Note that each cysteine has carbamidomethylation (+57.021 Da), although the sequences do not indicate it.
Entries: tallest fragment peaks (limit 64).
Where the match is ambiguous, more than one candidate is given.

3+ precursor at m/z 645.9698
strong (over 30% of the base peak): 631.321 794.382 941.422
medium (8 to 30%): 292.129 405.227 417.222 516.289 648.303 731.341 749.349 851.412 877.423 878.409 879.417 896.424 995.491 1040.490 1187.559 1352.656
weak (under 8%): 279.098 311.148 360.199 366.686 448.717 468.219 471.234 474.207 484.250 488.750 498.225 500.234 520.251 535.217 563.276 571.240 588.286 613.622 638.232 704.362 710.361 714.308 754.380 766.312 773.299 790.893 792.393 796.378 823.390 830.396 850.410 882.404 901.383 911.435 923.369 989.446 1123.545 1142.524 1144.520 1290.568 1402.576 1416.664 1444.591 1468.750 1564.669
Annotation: {"y3": 360.199, "y4": 417.222, "y5": 516.289, "y6": 631.321, "y7": 794.382, "y8": 941.422, "y9": 1040.490, "y10": 1187.559, "y13": 1416.664, "b2": 292.129, "b6": 648.303, "b7": 749.349, "b8": 896.424, "b9": 995.491, "b10": 1142.524, "y8-CH4SO": 877.423, "b7-H2O": 731.341, "b8-H2O": 878.409, "int. YD": 279.098}
Proposed peptides:
1. YQIDGATFVM(+15.99)YDVGGQR (confidence 99%)
Formula: C85H126N22O28S
Error: +2.2 ppm
Intensity explained: 64%
Bonds covered: 11 of 16
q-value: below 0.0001
Measured neutral mass: 1934.888 Da
Order taken from the database: Y1-Q2, I3-D4, G5-A6, G15-R17

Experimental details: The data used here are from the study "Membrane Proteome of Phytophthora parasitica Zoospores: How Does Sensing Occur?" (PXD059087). The sample was obtained from Phytophthora nicotianae. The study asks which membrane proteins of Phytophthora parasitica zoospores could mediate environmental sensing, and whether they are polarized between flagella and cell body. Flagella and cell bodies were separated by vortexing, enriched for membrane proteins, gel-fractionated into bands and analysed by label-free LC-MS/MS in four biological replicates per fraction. The sample was digested using trypsin. Note that the instrument was timsTOF Pro.